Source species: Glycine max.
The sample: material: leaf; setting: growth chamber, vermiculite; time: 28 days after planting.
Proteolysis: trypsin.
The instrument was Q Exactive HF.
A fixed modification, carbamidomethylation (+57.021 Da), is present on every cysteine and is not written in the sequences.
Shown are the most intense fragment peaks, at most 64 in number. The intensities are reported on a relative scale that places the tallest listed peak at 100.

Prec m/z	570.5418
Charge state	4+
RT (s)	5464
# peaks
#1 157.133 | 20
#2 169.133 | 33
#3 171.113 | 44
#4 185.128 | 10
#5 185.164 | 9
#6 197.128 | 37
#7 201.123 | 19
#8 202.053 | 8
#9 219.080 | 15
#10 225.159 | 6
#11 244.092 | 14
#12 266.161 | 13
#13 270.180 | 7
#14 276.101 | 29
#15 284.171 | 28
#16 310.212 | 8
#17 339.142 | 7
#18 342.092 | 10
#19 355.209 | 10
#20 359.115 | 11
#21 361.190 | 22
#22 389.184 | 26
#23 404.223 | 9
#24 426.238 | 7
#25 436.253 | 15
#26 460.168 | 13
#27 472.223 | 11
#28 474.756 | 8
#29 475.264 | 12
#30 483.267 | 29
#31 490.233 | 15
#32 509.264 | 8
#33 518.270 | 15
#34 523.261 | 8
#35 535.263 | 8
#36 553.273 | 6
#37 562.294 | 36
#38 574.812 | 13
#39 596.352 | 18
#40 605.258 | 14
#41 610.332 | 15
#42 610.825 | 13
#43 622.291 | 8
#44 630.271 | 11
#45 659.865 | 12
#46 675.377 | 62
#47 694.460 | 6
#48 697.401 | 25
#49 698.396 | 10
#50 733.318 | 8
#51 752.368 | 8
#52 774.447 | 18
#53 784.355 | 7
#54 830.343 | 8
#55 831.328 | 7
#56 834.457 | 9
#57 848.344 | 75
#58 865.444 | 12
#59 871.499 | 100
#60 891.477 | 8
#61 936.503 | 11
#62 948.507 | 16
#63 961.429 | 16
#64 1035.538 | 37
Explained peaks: 284.171 -> y2+, 355.209 -> y3+, 483.267 -> y5+, 596.352 -> y6+, 697.401 -> y7+, 834.457 -> y8+, 891.477 -> y9+, 948.507 -> y10+, 474.756 -> y10++, 1035.538 -> y11+, 518.270 -> y11++, 574.812 -> y12++, 610.332 -> y13++, 659.865 -> y14++, 219.080 -> b2+, 276.101 -> b3+, 389.184 -> b4+, 490.233 -> b5+, 605.258 -> b6+, 733.318 -> b7+, 848.344 -> b8+, 961.429 -> b9+, 266.161 -> y2-H2O+, 509.264 -> y11-H2O++, 472.223 -> b5-H2O+, 361.190 -> a4+, 157.133 -> AL-CO internal, 171.113 -> GL internal, 185.128 -> AL internal, 201.123 -> LS internal, 244.092 -> DQ internal, 339.142 -> SGGH internal, 460.168 -> TDQD internal
Match: AM[Oxidation]GLTDQDIVALSGGHTIGAAHK
Confidence: high
Mods: oxidation on M2
Theoretical neutral mass: 2278.1376 Da
Mass error: +0.2 ppm
Intensity explained: 55%
Neutral mass: 2278.138 Da